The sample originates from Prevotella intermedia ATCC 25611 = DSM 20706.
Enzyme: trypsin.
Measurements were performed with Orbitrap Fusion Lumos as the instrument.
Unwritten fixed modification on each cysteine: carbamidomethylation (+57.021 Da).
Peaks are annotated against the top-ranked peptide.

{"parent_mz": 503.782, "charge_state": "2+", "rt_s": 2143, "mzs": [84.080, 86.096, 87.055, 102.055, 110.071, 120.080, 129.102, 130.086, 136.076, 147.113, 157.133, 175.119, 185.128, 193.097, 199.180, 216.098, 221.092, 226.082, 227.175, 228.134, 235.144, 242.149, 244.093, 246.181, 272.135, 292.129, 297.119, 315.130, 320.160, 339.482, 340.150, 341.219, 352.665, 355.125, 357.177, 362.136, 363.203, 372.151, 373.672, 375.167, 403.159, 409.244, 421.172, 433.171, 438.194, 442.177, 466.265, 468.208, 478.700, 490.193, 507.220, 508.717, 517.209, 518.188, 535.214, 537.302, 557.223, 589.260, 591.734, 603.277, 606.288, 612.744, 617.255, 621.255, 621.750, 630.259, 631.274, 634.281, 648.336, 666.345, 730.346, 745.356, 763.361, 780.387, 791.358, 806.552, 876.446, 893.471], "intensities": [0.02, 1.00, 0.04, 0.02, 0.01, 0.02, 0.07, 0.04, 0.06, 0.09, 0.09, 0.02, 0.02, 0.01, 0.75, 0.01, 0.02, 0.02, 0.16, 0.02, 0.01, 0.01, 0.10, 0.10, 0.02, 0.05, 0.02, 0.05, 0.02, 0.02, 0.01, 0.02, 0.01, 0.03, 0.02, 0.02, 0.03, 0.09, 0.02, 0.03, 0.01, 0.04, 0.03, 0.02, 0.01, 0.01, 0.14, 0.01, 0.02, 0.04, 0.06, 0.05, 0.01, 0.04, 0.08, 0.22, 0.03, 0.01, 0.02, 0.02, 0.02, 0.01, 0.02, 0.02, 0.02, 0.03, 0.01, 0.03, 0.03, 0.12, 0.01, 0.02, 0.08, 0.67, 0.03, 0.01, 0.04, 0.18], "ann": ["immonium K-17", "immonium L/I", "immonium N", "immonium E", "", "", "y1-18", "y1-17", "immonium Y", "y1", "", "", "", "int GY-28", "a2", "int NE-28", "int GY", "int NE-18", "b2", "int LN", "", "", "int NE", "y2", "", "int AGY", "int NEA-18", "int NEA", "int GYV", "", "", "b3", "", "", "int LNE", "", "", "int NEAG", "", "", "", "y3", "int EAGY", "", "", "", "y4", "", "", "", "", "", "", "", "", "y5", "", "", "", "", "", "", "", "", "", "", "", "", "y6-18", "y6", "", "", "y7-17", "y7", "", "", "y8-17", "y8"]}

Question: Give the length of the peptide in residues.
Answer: The peptide is 9 residues long.

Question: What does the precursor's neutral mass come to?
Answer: 1005.549 Da, where the mass equals 2 times (m/z − 1.00728).

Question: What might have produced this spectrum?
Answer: LLNEAGYVK (almost certain)

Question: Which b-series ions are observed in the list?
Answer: b2 and b3.

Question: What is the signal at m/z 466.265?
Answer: At m/z 466.265: y4, corresponding to the last 4 residues (GYVK), charge 1+.